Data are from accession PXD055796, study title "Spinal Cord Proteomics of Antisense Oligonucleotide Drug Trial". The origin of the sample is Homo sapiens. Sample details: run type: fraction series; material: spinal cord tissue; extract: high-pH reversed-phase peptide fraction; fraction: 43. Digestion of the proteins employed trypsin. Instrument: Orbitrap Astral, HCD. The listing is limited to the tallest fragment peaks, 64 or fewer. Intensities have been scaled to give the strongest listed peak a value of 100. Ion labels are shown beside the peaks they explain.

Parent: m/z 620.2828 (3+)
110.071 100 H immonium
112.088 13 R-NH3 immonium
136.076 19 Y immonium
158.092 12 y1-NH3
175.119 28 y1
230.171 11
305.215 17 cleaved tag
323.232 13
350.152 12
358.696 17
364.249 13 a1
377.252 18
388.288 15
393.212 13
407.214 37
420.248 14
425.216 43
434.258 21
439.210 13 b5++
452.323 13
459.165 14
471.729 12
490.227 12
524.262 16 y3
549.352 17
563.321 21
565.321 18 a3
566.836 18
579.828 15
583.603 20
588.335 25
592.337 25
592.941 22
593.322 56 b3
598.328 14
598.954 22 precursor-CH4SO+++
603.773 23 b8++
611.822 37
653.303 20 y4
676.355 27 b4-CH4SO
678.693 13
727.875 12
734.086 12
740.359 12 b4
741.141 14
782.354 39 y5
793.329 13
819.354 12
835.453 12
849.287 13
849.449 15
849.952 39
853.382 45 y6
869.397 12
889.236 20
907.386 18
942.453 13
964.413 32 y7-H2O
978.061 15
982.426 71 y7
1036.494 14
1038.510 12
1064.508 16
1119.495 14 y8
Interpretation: [TMTpro]-SSNM[Oxidation]HEAEEWYR
Probability: 99%
Mods: a TMTpro tag on the N-terminus and oxidation on M4
Molecular formula: C73[13C]7H116N20[15N]2O27S
Monoisotopic mass: 1857.8277 Da
Precursor error: -0.6 ppm
Bonds covered: 8 of 11
From protein: Glial fibrillary acidic protein (GFAP, P14136)
Residues: 247-258
Protein's organism: Homo sapiens
Neutral mass: 1857.827 Da
Order taken from the database: S1-N3, W10-Y11